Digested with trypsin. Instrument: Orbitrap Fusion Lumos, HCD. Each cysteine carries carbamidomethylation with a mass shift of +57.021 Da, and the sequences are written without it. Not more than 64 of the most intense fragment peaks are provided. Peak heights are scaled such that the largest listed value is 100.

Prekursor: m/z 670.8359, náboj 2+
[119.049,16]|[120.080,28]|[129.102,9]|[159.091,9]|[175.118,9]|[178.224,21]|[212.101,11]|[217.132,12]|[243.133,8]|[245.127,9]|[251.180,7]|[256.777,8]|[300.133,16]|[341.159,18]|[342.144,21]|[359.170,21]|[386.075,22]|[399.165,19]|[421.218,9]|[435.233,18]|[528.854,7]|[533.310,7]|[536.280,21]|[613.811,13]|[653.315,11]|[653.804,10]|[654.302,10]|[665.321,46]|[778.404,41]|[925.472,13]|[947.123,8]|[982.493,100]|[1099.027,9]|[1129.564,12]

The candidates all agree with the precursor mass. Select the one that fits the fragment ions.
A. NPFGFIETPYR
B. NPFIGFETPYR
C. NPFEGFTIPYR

The answer is A. Matched ions (b and y): 11 for A, 9 for B and 7 for C.

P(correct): 0.99
Annotation: imm F at 120.080, y1 at 175.118, b2 at 212.101, int. PF-28 at 217.132, int. IE at 243.133, int. PF at 245.127, b3-18 at 341.159, b3-17 at 342.144, b3 at 359.170, b4-17 at 399.165, y3 at 435.233, y4 at 536.280, y10^2 at 613.811, y5 at 665.321, y6 at 778.404, y7 at 925.472, y8 at 982.493, y9 at 1129.564